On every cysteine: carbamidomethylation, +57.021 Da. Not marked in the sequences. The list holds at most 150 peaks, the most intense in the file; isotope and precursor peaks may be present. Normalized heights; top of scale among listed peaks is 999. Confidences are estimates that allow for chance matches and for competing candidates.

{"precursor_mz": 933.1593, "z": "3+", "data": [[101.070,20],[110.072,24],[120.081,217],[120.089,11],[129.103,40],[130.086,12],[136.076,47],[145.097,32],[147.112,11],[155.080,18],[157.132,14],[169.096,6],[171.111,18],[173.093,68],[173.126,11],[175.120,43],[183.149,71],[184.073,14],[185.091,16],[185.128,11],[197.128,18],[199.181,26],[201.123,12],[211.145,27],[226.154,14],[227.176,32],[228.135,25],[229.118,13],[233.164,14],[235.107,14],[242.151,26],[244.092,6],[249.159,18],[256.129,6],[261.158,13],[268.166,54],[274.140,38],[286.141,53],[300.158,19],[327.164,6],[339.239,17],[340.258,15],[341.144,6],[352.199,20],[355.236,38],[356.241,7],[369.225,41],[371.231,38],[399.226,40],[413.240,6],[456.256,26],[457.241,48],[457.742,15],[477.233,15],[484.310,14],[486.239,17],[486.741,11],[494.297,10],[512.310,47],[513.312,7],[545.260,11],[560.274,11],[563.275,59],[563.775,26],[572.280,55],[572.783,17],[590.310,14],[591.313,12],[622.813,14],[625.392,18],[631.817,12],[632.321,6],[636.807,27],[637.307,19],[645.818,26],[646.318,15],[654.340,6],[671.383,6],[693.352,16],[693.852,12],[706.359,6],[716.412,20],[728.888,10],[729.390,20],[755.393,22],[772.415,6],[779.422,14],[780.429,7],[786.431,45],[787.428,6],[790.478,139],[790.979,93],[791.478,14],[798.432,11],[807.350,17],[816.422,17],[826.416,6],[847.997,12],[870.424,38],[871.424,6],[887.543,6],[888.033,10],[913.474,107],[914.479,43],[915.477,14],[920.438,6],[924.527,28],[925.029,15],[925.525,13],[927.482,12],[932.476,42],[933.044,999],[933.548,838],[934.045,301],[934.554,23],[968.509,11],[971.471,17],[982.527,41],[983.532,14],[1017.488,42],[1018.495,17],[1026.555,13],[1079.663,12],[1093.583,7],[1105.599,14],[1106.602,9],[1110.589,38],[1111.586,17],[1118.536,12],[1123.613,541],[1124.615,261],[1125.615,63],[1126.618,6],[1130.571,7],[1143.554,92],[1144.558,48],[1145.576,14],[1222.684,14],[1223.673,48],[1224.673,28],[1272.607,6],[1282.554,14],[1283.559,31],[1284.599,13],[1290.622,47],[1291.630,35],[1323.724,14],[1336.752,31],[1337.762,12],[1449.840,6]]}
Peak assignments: y1 +R 175.120, y3 +PP 369.225, y4 +S 456.256, y7 +SSV 729.390, y8 +S 816.422, y9 +P 913.474, y9(2+) 457.241, y10 +L 1026.555, y11 +P 1123.613, y12 +V 1222.684, y13 +T 1323.724, b2 +TA 173.093, b3 +T 274.140, b8 798.432, b9 +E 927.482, b11 +TD 1143.554, b11(2+) 572.280, b12 +F 1290.622, b12(2+) 645.818, y3-NH3 352.199, y11-H2O 1105.599, b2-H2O 155.080, b3-H2O 256.129, b11-H2O(2+) 563.275, b12-H2O 1272.607, b12-H2O(2+) 636.807, b13-H2O(2+) 693.352, b19-H2O(2+) 982.527, a2 145.097, internal LA-CO 157.132, internal PI-CO 183.149, internal PS 185.091, internal LA 185.128, internal VP 197.128, internal TV 201.123, internal PI 211.145, internal FL-CO 233.164, internal FL 261.158, internal PIK 339.239, internal TDFL 477.233, internal PSSSVS 545.260, F immonium 120.081, y9(2+) 13C 457.742, b11-H2O(2+) 13C 563.775, b11(2+) 13C 572.783, b12-H2O(2+) 13C 637.307, b12(2+) 13C 646.318, b13-H2O(2+) 13C 693.852, y9 13C 914.479, y9 13C2 915.477, y11-H2O 13C 1106.602, y11 13C 1124.615, y11 13C2 1125.615, y11 13C3 1126.618, b11 13C 1144.558, b12 13C 1291.630
Leading candidate: TATPIKGEETDFLATVPLPSSSVSPPR, 0.99
Formula: C124H201N31O42
Mass error: +0.5 ppm
Matched intensity: 39%
Species: Neurospora crassa

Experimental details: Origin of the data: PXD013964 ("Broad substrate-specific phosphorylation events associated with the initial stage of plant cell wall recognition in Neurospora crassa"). Taxon: Neurospora crassa. Recorded for this sample: strain: FGSC 2489; genotype: wild type; medium: Vogel's salts, pre-grown on 2% sucrose; treatment: D-galacturonic acid + L-rhamnose; dose: 1 mM each; time: 2 minute. Enzyme used for proteolysis: trypsin. Acquisition was done on Q Exactive.